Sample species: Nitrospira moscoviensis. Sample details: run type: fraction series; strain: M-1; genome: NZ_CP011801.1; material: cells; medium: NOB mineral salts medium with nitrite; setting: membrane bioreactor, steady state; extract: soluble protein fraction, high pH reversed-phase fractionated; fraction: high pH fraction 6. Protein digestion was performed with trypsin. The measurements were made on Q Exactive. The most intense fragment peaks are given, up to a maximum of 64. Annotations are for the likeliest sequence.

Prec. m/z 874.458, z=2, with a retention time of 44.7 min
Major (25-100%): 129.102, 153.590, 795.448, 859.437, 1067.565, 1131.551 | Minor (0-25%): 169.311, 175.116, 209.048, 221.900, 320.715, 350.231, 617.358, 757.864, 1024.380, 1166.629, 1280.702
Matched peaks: y1+ at 175.116 | y7+ at 859.437 | y10+ at 1131.551 | b5+ at 617.358 | y7-CH4SO+ at 795.448 | y10-CH4SO+ at 1067.565 | y11-CH4SO+ at 1166.629
Match: KFELVGQSPAM(+15.99)QQLR, probability 0.60